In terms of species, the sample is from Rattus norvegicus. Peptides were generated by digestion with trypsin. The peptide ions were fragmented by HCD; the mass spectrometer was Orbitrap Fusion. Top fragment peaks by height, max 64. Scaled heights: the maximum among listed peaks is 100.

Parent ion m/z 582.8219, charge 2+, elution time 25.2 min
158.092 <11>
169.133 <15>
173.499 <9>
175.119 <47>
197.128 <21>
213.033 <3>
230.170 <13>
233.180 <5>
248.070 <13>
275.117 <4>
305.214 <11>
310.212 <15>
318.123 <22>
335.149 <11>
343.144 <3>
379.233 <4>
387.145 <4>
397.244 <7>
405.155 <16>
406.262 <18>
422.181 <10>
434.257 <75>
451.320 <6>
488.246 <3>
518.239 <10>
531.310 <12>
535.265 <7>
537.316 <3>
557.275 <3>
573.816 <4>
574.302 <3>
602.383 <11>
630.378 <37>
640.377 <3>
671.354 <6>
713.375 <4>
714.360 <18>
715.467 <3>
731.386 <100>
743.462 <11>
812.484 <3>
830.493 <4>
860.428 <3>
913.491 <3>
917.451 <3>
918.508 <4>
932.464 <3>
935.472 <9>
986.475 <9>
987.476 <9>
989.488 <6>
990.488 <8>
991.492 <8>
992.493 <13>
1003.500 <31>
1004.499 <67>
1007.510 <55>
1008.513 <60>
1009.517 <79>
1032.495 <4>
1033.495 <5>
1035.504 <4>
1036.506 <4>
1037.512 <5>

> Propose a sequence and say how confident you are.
{"[TMTpro]-EPVLSC[Carbamidomethyl]R": 0.99}

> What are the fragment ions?
ion	m/z
y1-17	158.092
int PV-28	169.133
y1	175.119
int PV	197.128
int SC[Carbamidomethyl]	248.070
intact tag	305.214
int PVL	310.212
y2-17	318.123
y2	335.149
int PVLS	397.244
y3-17	405.155
a1	406.262
y3	422.181
b1	434.257
y4-17	518.239
b2	531.310
y4	535.265
int PVLSC[Carbamidomethyl]	557.275
prec-18^2+	573.816
a3	602.383
b3	630.378
y6-18	713.375
y6-17	714.360
a4	715.467
y6	731.386
b4	743.462
b5-18	812.484
b5	830.493

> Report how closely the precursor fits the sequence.
The deviation from the calculated m/z of 582.8219 is -0.1 ppm.